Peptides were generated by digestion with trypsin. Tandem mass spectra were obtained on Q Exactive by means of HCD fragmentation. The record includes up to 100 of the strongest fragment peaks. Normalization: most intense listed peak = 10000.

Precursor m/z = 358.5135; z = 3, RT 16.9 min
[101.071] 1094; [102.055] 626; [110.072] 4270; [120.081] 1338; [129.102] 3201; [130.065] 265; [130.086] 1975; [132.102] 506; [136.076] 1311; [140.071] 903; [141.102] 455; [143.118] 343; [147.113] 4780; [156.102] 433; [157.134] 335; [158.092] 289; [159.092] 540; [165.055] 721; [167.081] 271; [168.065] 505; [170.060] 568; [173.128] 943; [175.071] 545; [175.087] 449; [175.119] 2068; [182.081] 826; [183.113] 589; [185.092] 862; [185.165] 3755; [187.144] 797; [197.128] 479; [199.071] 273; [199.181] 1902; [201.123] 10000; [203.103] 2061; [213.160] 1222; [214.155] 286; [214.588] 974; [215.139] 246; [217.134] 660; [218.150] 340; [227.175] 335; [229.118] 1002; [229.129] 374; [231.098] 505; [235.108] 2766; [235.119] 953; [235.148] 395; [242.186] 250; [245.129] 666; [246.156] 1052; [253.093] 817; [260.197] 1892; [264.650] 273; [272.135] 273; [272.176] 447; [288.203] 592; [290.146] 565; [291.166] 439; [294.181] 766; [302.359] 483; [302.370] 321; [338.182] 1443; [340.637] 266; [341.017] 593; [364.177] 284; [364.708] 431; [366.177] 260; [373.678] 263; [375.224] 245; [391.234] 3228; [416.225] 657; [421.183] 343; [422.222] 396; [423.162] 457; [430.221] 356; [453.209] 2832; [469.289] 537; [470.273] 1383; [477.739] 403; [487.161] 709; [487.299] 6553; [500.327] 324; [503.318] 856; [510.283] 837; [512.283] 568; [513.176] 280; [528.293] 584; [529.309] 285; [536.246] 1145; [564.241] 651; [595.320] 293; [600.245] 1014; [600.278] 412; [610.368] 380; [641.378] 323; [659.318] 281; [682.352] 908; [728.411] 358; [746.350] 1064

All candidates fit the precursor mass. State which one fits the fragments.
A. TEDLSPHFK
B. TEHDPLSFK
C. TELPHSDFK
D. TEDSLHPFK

D, i.e. TEDSLHPFK. Counting the matched b and y ions gives 8 for A, 4 for B, 4 for C and 10 for D.

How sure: near certain
Ion assignments: y1 (147.113), y2 (294.181), y3 (391.234), y4 (528.293), y4 2+ (264.650), y5 (641.378), y6 (728.411), y6 2+ (364.708), y7 2+ (422.222), b2 (231.098), y1-H2O (129.102), y1-NH3 (130.086), y4-H2O (510.283), y8-H2O 2+ (477.739), a2 (203.103), SLH internal (338.182), DSLH internal (453.209), imm(E) (102.055), imm(H) (110.072), imm(F) (120.081)